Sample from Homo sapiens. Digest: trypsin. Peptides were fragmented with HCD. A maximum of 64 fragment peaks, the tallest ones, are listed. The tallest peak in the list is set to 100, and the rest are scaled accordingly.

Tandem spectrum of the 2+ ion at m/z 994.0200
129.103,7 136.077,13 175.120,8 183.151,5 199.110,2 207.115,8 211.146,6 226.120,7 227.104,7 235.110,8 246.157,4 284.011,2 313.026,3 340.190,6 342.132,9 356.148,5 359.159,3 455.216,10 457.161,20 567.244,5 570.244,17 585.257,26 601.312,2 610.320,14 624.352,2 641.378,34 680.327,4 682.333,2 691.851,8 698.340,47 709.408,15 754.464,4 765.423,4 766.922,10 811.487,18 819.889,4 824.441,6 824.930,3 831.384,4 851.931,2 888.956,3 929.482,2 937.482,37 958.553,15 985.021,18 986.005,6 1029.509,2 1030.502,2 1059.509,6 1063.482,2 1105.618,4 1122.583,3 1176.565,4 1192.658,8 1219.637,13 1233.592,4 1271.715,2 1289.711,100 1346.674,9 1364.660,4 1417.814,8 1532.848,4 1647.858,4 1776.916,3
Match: IPEDDKPSFFGLPANIAR
Assignment confidence: fairly high
Mods: none | Molecular formula: C91H139N23O27 | Matched intensity: 81% | Cleavages seen: 14 of 17 | Neutral mass: 1986.025 Da | Order not fixed by the main ion series: P13-I16
Marked peaks: 175.120 is y1, 183.151 is a2, 199.110 is int PE-CO, 207.115 is int SF-CO, 211.146 is b2, 227.104 is int PE, 235.110 is int SF, 246.157 is y2, 340.190 is b3, 342.132 is int PED, 359.159 is int DDK, 455.216 is b4, 457.161 is int PEDD, 570.244 is b5, 585.257 is int PEDDK, 624.352 is y6-NH3, 641.378 is y6, 680.327 is b6-H2O, 698.340 is b6, 709.408 is y13^2+, 754.464 is y7, 766.922 is y14^2+, 811.487 is y8, 824.441 is y15^2+, 888.956 is y16^2+, 937.482 is y17^2+, 958.553 is y9, 985.021 is precursor-H2O^2+, 1029.509 is b9, 1105.618 is y10, 1176.565 is b10, 1192.658 is y11, 1233.592 is b11, 1271.715 is y12-H2O, 1289.711 is y12, 1346.674 is b12, 1417.814 is y13, 1532.848 is y14, 1647.858 is y15, 1776.916 is y16